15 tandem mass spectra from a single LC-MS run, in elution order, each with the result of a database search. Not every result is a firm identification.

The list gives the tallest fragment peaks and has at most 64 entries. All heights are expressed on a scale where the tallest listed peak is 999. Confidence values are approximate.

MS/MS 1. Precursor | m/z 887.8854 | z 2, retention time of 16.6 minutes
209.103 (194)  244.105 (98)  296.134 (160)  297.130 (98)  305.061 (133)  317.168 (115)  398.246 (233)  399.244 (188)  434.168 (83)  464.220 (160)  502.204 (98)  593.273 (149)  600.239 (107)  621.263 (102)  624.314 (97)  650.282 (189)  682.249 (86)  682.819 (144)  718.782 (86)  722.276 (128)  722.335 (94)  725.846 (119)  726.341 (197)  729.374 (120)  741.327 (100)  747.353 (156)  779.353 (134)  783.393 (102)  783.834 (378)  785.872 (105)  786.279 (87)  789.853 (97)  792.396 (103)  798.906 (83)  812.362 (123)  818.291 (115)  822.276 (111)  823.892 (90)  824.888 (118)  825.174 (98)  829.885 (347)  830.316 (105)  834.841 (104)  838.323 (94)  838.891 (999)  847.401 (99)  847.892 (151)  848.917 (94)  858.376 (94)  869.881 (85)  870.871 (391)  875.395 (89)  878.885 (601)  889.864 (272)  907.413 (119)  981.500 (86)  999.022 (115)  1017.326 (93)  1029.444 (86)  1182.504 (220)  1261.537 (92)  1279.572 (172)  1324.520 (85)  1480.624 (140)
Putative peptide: AHSPAEGASVESSS[Phospho]PGPK (50%); AHSPAEGASVES[Phospho]SSPGPK (20%); AHSPAEGASVESS[Phospho]SPGPK (15%)
Protein's organism: Homo sapiens | Observed mass: 1773.756 Da
Peak annotations (first sequence): 209.10 is b2 | 296.13 is b3 | 398.25 is y4 | 464.22 is b5 | 593.27 is b6 | 650.28 is b7 | 722.28 is y7-NH3 | 783.83 is y16^2 | 838.89 is parent-H3PO4^2 | 878.89 is parent-H2O^2 | 907.41 is b10 | 1182.50 is y12 | 1279.57 is b14-H3PO4

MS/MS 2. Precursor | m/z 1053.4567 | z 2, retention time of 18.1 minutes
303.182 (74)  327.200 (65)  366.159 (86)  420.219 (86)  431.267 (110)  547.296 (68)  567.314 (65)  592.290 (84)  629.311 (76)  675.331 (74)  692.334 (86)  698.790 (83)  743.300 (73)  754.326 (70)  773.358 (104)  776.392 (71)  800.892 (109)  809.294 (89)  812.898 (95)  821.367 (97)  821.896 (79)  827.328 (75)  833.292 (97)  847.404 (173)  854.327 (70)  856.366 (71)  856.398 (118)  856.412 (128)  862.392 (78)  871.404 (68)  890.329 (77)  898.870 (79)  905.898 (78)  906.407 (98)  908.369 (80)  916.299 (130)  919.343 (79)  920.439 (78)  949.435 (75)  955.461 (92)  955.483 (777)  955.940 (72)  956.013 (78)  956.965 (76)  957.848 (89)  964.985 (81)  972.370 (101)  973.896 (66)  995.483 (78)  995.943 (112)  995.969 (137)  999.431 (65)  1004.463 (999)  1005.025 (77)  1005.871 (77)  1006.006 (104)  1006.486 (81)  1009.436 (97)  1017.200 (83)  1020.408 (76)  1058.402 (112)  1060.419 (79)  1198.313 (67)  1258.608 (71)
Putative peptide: VVS[Phospho]PTKEQVS[Phospho]DTEDKQR (90%)
Modified residues: phosphorylation on S3 and phosphorylation on S10 | Error: -4.3 ppm | Intensity explained: 29% | Protein's organism: Homo sapiens | Observed mass: 2104.899 Da | Order taken from the database: V1-K6, S10-D11, E13-D14, Q16-R17
Peak annotations: 303.18 is y2 | 327.20 is internal PTK | 431.27 is y3 | 675.33 is y5 | 692.33 is b6 | 698.79 is y11-H2O^2 | 773.36 is y13-H3PO4^2 | 776.39 is y6 | 821.37 is b7 | 821.90 is y14-H3PO4^2 | 862.39 is y14-NH3^2 | 949.44 is b8 | 1004.46 is parent-H3PO4^2 | 1058.40 is y8

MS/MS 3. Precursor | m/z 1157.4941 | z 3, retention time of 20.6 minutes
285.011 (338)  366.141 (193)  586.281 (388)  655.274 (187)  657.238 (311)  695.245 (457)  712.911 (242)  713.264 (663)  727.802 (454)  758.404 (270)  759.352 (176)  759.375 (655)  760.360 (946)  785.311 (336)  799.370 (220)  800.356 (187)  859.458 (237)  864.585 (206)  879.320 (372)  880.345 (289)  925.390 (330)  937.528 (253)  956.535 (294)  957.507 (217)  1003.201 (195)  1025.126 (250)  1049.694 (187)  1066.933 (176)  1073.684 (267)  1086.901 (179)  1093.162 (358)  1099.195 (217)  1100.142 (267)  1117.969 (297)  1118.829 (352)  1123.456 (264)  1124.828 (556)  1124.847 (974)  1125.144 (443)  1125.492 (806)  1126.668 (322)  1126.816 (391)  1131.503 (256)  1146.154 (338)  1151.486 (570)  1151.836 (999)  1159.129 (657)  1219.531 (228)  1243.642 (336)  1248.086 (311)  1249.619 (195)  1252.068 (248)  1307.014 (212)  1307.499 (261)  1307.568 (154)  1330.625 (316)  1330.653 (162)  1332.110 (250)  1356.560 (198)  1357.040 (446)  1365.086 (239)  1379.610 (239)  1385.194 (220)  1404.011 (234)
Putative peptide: S[Phospho]SSQRSPSPGPNHTS[Phospho]NSSNASNATVVPQNSSAR (10%); S[Phospho]SSQRSPS[Phospho]PGPNHTSNSSNASNATVVPQNSSAR (10%); S[Phospho]SSQRS[Phospho]PSPGPNHTSNSSNASNATVVPQNSSAR (10%); S[Phospho]SSQRSPSPGPNHTSNSS[Phospho]NASNATVVPQNSSAR (5%)
Observed mass: 3469.460 Da
Peak annotations (first sequence): 695.25 is b6-H2O | 713.26 is b6 | 759.38 is y7 | 785.31 is b15-H3PO4^2 | 799.37 is b8-H3PO4 | 879.32 is b8-H2O | 957.51 is y9 | 1124.83 is parent-H3PO4^3 | 1151.49 is parent-H2O^3 | 1151.84 is parent-NH3^3 | 1243.64 is y12 | 1307.01 is b25^2 | 1307.57 is b26-H3PO4^2 | 1330.63 is y27-H3PO4^2 | 1330.65 is y13 | 1356.56 is b26^2 | 1379.61 is y27^2

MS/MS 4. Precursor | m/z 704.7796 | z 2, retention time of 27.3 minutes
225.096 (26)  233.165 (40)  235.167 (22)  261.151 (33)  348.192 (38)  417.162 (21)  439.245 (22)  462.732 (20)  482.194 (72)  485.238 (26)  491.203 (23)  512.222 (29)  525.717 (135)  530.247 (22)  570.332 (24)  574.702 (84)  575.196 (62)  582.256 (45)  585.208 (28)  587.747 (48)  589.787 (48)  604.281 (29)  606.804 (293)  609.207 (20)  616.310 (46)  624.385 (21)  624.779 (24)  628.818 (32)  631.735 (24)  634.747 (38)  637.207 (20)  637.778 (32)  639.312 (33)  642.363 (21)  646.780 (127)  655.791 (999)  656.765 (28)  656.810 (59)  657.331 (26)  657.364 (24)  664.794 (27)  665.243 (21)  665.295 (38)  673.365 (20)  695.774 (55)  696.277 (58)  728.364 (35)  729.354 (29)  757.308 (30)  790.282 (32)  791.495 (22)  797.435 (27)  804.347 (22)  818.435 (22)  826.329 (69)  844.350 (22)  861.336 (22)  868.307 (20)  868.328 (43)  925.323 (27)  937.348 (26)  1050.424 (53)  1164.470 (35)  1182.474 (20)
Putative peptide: FLSHS[Phospho]TDS[Phospho]LNK (70%); FLS[Phospho]HSTDS[Phospho]LNK (15%); FLSHS[Phospho]T[Phospho]DSLNK (5%)
Protein's organism: Homo sapiens | Observed mass: 1407.545 Da
Peak annotations (first sequence): 225.10 is internal SH | 233.17 is a2 | 261.15 is y2 | 348.19 is b3 | 482.19 is y8-H3PO4^2 | 525.72 is b9-H3PO4^2 | 574.70 is b9^2 | 582.26 is y10-H3PO4^2 | 631.74 is b10^2 | 655.79 is parent-H3PO4^2 | 695.77 is parent-H2O^2 | 696.28 is parent-NH3^2 | 757.31 is y6 | 826.33 is y7-H3PO4 | 868.33 is b7 | 937.35 is b8-H3PO4 | 1050.42 is b9-H3PO4 | 1164.47 is b10-H3PO4

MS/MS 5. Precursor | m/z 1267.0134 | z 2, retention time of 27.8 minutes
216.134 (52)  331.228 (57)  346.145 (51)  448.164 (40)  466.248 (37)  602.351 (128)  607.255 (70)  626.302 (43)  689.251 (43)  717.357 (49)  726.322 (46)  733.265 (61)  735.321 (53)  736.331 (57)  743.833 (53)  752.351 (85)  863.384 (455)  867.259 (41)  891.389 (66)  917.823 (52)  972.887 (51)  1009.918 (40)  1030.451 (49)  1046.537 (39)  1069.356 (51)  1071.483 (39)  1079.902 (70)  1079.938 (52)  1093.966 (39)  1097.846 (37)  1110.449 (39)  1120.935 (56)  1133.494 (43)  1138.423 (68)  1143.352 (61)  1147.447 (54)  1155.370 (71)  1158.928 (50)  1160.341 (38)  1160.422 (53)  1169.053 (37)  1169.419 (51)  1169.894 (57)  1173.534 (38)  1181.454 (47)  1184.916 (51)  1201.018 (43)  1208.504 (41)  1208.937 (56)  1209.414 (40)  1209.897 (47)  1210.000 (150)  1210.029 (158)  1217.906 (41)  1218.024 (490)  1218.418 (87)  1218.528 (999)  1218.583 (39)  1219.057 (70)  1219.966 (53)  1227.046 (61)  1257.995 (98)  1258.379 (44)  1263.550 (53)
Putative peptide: FTDKDQQPSGS[Phospho]EGEDDDAEAALK (50%); FTDKDQQPS[Phospho]GSEGEDDDAEAALK (40%)
Protein's organism: Homo sapiens | Observed mass: 2532.012 Da
Peak annotations (first sequence): 331.23 is y3 | 346.15 is b3-H2O | 602.35 is y6 | 735.32 is b6 | 863.38 is b7 | 1030.45 is b9-NH3 | 1093.97 is y21-H3PO4^2 | 1133.49 is y11 | 1173.53 is b11-H3PO4 | 1218.02 is parent-H3PO4^2 | 1218.53 is parent-H3PO4^2 iso1 | 1258.00 is parent-H2O^2

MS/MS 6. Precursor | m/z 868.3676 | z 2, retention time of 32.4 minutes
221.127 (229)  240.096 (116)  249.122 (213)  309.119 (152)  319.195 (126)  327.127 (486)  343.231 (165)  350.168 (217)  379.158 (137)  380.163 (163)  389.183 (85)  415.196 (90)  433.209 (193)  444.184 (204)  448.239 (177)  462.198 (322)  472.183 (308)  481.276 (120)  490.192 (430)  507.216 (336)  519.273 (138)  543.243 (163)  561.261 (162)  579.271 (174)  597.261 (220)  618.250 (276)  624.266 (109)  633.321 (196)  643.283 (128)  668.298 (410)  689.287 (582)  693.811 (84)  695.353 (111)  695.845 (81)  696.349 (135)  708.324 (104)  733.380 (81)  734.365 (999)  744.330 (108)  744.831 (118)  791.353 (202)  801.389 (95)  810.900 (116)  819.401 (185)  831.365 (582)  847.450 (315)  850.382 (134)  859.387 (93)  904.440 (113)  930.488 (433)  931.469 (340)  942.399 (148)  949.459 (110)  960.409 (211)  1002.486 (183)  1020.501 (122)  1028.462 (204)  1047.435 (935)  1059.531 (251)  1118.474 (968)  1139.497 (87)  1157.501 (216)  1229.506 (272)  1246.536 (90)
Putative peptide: [Gln->pyro-Glu]-QQSYQASEYASS[Phospho]PVK (90%); [Gln->pyro-Glu]-QQSYQASEYAS[Phospho]SPVK (10%)
Modified residues: cyclisation to pyroglutamate on the N-terminus and phosphorylation on S12 | Error: +3.9 ppm | Intensity explained: 50% | Protein's organism: Homo sapiens | Observed mass: 1734.721 Da | Order taken from the database: Q1-Q2, S11-S12, P13-K15
Peak annotations (first sequence): 240.10 is b2 | 309.12 is b3-H2O | 327.13 is b3 | 343.23 is y3 | 379.16 is internal QSY | 462.20 is a4 | 472.18 is b4-H2O | 490.19 is b4 | 507.22 is internal QSYQ | 597.26 is y5 | 618.25 is b5 | 668.30 is y6 | 689.29 is b6 | 733.38 is y7-H3PO4 | 831.37 is y7 | 942.40 is y8-H2O | 949.46 is y9-H3PO4 | 960.41 is y8 | 1020.50 is y10-H3PO4 | 1047.44 is y9 | 1118.47 is y10 | 1229.51 is y11-NH3 | 1246.54 is y11

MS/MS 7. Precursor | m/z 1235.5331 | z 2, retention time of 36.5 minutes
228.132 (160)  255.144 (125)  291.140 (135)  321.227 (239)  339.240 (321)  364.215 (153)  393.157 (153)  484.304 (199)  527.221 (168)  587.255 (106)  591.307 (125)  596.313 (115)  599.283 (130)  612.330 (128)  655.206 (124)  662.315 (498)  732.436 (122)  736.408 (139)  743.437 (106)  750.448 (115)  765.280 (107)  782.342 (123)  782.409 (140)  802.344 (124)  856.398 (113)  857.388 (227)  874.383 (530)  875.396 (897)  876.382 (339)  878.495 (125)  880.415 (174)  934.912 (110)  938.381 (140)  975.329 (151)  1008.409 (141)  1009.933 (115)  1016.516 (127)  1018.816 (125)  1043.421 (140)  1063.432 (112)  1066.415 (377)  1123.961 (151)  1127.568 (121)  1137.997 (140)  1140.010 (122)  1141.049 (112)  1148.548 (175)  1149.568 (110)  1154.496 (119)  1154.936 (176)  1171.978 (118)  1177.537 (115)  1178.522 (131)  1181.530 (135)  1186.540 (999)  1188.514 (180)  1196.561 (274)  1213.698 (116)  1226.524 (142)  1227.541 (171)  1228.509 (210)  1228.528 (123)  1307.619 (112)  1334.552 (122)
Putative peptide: KPLPTAAAQC[Carbamidomethyl]S[Phospho]FEDPDSAVDDR (90%)
Modified residues: carbamidomethylation on C10 and phosphorylation on S11 | Error: -0.1 ppm | Intensity explained: 32% | Protein's organism: Homo sapiens | Observed mass: 2469.052 Da | Order taken from the database: K1-L3, P4-A8, C10-D14, P15-D16, S17-R22
Peak annotations: 321.23 is b3-H2O | 339.24 is b3 | 662.32 is y6 | 732.44 is b8-H2O | 750.45 is b8 | 874.38 is y8 | 878.50 is b9 | 934.91 is b18-H3PO4^2 | 1066.42 is y19^2 | 1186.54 is parent-H3PO4^2 | 1188.51 is b11-NH3 | 1226.52 is parent-H2O^2 | 1334.55 is y12-H3PO4

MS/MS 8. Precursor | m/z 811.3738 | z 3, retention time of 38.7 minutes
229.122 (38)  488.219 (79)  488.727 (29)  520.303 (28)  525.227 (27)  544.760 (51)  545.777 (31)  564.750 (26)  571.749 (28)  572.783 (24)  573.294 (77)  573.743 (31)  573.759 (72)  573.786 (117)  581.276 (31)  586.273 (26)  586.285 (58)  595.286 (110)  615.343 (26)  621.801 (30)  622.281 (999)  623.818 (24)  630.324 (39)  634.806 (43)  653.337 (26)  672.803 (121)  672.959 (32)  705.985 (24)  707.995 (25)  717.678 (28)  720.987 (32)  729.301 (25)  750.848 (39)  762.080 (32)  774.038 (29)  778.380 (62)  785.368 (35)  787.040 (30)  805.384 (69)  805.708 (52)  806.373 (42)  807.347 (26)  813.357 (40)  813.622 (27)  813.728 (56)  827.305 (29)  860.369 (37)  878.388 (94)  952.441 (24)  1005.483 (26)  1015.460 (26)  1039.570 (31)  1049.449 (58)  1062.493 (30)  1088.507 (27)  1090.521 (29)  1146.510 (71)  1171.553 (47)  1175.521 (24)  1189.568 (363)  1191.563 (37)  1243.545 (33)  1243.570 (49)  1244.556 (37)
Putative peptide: EVQDKDYPLTPPPS[Phospho]PTVDEPK (75%); EVQDKDYPLTPPPSPT[Phospho]VDEPK (15%)
Protein's organism: Homo sapiens | Observed mass: 2431.100 Da
Peak annotations (first sequence): 229.12 is b2 | 488.22 is b8^2 | 525.23 is y9^2 | 544.76 is b9^2 | 564.75 is y10-H2O^2 | 573.29 is y11-H3PO4^2 | 573.76 is y10^2 | 586.29 is b10-H2O^2 | 595.29 is b10^2 | 622.28 is y11^2 | 623.82 is y12-H3PO4^2 | 634.81 is b11-H2O^2 | 672.80 is y12^2 | 805.38 is parent-H2O^3 | 805.71 is parent-NH3^3 | 860.37 is b7-H2O | 878.39 is b7 | 1049.45 is y9 | 1088.51 is b9 | 1146.51 is y10 | 1171.55 is b10-H2O | 1189.57 is b10 | 1243.57 is y11

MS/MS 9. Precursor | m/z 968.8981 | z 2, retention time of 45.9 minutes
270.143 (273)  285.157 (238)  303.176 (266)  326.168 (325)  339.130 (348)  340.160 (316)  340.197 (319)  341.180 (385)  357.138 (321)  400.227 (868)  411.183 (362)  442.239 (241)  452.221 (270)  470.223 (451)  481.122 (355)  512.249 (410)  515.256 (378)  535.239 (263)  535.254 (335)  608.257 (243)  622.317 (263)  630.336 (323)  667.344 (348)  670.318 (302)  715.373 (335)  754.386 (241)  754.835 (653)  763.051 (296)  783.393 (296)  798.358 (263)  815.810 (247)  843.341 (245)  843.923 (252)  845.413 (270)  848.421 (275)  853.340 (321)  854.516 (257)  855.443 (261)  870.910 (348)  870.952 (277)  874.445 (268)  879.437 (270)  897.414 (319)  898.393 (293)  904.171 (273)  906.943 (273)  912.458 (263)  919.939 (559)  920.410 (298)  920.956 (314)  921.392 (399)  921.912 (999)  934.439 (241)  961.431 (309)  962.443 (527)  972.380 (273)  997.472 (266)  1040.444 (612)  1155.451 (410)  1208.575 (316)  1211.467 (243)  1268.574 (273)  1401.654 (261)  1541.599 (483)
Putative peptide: S[Phospho]SLAETLDSTGS[Phospho]LDPQR (30%); S[Phospho]SLAETLDST[Phospho]GSLDPQR (25%); S[Phospho]SLAETLDS[Phospho]TGSLDPQR (15%); SS[Phospho]LAETLDSTGS[Phospho]LDPQR (10%)
Observed mass: 1935.782 Da
Peak annotations (first sequence): 270.14 is b3-H3PO4 | 303.18 is y2 | 326.17 is internal LDP | 341.18 is b4-H3PO4 | 400.23 is y3 | 470.22 is b5-H3PO4 | 515.26 is y4 | 754.39 is y7-H3PO4 | 855.44 is y8-H3PO4 | 1040.44 is y9 | 1155.45 is y10 | 1211.47 is b12-H3PO4 | 1268.57 is y11

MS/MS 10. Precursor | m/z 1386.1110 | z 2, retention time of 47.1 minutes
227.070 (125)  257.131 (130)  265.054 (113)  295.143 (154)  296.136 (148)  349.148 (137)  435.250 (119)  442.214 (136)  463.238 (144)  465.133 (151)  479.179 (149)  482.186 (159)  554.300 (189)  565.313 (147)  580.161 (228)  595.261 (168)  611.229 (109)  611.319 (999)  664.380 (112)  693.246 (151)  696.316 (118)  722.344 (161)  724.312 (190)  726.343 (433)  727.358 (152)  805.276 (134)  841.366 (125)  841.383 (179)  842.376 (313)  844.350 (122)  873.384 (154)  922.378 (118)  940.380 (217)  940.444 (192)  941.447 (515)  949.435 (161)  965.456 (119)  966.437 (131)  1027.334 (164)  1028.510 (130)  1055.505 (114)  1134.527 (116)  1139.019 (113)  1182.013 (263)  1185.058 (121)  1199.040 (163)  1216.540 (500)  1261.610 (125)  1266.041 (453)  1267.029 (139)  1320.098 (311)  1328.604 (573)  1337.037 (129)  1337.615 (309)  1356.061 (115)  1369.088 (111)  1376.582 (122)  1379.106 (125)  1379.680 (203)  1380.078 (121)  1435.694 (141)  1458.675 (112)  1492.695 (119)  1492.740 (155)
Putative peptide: QIPSAEDLET[Phospho]DGGGPGQVVDDGLEHR (80%); QIPS[Phospho]AEDLETDGGGPGQVVDDGLEHR (10%)
Protein's organism: Homo sapiens | Observed mass: 2770.207 Da
Peak annotations (first sequence): 295.14 is y2-NH3 | 554.30 is y4 | 611.32 is y5 | 724.31 is b7-NH3 | 726.34 is y6 | 841.38 is y7 | 940.44 is y8 | 965.46 is b9-H2O | 966.44 is b9-NH3 | 1216.54 is y24-H3PO4^2 | 1435.69 is y14 | 1492.70 is y15

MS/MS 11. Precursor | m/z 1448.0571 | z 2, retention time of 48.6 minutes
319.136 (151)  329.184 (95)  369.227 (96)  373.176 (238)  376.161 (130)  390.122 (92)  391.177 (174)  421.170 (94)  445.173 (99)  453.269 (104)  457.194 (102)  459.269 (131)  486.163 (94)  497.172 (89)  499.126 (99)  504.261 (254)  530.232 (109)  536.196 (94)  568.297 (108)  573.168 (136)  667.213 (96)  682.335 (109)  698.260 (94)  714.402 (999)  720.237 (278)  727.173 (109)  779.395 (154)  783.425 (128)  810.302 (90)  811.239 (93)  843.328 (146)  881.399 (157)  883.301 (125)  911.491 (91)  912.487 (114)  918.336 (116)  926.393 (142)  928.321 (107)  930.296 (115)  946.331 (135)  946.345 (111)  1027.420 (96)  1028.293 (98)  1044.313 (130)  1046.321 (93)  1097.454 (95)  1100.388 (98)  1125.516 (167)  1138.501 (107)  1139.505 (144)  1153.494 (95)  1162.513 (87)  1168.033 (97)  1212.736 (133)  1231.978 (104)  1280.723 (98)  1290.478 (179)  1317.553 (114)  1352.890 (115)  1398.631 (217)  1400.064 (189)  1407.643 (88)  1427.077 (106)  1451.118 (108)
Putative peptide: GFNGC[Carbamidomethyl]DS[Phospho]PEPDGEDSLEQS[Phospho]PLLEDK (90%)
Modified residues: carbamidomethylation on C5, phosphorylation on S7 and phosphorylation on S19 | Error: +4.1 ppm | Intensity explained: 41% | Protein's organism: Homo sapiens | Observed mass: 2894.100 Da | Order taken from the database: G1-N3, D6-E9, P10-L16, E17-Q18, P20-L21, E23-K25
Peak annotations: 319.14 is b3 | 373.18 is y3-H2O | 376.16 is b4 | 391.18 is y3 | 453.27 is internal PLLE | 504.26 is y4 | 536.20 is b5 | 568.30 is internal PLLED | 714.40 is y6 | 720.24 is b7-H3PO4 | 783.43 is y7-H3PO4 | 881.40 is y7 | 911.49 is y8-H3PO4 | 926.39 is y16^2 | 946.33 is b9-H3PO4 | 1044.31 is b9 | 1138.50 is y9 | 1139.51 is y9 iso1

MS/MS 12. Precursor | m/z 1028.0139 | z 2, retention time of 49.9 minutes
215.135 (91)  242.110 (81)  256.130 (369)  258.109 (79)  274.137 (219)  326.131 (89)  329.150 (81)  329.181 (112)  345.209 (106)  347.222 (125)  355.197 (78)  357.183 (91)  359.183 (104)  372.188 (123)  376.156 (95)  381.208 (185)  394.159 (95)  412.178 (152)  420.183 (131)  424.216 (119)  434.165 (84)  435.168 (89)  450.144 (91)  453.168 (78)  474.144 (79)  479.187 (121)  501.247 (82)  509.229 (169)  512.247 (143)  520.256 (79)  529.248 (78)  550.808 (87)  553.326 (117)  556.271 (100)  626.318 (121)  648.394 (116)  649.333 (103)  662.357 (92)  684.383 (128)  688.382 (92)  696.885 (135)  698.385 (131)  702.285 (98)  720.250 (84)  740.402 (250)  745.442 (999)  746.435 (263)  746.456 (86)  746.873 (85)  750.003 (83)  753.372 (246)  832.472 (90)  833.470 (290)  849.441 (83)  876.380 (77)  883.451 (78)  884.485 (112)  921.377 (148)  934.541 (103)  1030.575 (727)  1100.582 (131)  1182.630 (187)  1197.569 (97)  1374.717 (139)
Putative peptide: TATVSSPLTS[Phospho]PTSPSTLSLK (80%); TATVSS[Phospho]PLTSPTSPSTLSLK (5%)
Protein's organism: Homo sapiens | Observed mass: 2054.013 Da
Peak annotations (first sequence): 256.13 is b3-H2O | 274.14 is b3 | 347.22 is y3 | 355.20 is b4-H2O | 479.19 is internal PLTS[Phospho] | 529.25 is b6-H2O | 626.32 is b7-H2O | 648.39 is y6 | 745.44 is y7 | 832.47 is y8 | 1030.58 is y10 | 1197.57 is y11

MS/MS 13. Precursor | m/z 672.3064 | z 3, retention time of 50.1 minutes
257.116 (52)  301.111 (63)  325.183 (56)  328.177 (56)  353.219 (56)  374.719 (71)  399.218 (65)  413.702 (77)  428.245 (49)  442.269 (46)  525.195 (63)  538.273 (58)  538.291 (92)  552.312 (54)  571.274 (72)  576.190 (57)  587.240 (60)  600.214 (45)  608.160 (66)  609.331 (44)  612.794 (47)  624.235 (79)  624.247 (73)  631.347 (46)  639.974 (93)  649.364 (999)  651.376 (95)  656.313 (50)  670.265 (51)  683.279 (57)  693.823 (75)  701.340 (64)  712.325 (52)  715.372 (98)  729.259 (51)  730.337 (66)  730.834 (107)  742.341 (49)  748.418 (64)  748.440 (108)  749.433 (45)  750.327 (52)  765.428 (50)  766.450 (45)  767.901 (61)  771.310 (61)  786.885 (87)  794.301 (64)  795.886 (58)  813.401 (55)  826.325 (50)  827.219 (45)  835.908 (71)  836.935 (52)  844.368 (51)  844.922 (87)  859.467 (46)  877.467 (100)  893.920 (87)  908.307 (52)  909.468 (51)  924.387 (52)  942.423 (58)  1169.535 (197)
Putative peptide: VEVIGTDES[Phospho]QEVPYTIR (70%); VEVIGT[Phospho]DESQEVPYTIR (20%)
Protein's organism: Homo sapiens | Observed mass: 2013.897 Da
Peak annotations (first sequence): 325.18 is y5^2 | 374.72 is y6^2 | 552.31 is y4 | 631.35 is y5-H2O | 649.36 is y5 | 748.44 is y6 | 750.33 is y12-H2O^2 | 844.37 is y14^2 | 844.92 is y15-H3PO4^2 | 859.47 is y7-H2O | 877.47 is y7 | 893.92 is y15^2 | 1169.54 is b11-H3PO4

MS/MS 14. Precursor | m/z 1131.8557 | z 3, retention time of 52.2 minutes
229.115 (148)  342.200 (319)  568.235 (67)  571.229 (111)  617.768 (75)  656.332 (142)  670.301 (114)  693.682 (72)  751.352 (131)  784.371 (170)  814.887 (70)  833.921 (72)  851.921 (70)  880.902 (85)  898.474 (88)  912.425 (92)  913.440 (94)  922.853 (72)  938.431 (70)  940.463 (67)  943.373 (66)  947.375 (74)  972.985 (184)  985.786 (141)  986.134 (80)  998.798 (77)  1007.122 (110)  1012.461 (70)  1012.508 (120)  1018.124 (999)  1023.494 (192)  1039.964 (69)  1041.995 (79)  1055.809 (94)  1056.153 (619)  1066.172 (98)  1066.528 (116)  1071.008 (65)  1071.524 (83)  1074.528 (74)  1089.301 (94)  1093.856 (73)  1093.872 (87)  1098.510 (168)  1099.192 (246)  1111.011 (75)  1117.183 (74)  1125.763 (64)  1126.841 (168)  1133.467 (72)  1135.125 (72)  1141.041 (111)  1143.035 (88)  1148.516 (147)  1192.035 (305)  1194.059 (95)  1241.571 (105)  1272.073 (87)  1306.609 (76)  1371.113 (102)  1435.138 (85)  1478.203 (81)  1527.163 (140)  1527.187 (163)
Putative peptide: VELPSEEQVSGSQGPS[Phospho]EEKPAPLATEVFDEK (50%); VELPSEEQVSGSQGPSEEKPAPLAT[Phospho]EVFDEK (30%); VELPSEEQVSGS[Phospho]QGPSEEKPAPLATEVFDEK (5%)
Protein's organism: Homo sapiens | Observed mass: 3392.545 Da
Peak annotations (first sequence): 229.12 is b2 | 342.20 is b3 | 571.23 is internal PSEEQ | 670.30 is internal PSEEQV | 784.37 is b7 | 851.92 is y15^2 | 912.43 is b8 | 938.43 is y8 | 1012.46 is y18^2 | 1018.12 is y28^3 | 1055.81 is y29^3 | 1071.01 is y20-H3PO4^2 | 1074.53 is b21-H3PO4^2 | 1098.51 is b10 | 1099.19 is parent-H3PO4^3 | 1111.01 is y20-H2O^2 | 1143.04 is y22-H3PO4^2 | 1148.52 is y21^2 | 1192.04 is y22^2 | 1241.57 is y23^2

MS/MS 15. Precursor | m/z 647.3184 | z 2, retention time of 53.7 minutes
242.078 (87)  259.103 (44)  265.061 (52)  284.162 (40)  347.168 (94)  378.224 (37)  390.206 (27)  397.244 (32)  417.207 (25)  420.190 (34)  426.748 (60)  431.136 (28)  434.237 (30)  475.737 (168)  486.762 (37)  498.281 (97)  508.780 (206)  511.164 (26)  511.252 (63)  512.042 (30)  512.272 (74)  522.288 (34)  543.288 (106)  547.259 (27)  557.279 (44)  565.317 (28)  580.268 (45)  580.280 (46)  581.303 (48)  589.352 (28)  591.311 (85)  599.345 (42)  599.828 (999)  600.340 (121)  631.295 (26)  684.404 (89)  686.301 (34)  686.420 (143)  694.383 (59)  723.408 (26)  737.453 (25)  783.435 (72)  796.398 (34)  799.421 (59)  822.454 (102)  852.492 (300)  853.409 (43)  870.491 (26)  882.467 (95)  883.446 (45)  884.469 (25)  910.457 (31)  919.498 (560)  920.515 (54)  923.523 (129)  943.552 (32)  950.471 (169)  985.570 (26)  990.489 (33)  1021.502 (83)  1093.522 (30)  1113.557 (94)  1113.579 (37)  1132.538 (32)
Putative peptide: LSLT[Phospho]DPLVAER (90%)
Modified residues: phosphorylation on T4 | Error: -12.0 ppm | Intensity explained: 10% | Protein's organism: Homo sapiens | Observed mass: 1292.622 Da | Order taken from the database: L1-S2, L3-T4, P6-A9, E10-R11
Peak annotations: 397.24 is b4-H3PO4 | 498.28 is y9-H3PO4^2 | 512.27 is b5-H3PO4 | 547.26 is y9^2 | 684.40 is y6 | 799.42 is y7 | 882.47 is y8-H3PO4 | 990.49 is b9 | 1093.52 is y9

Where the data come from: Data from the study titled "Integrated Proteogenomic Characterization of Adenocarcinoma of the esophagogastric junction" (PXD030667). Material from Homo sapiens was analysed. enzyme=trypsin. For these measurements the instrument was autoflex.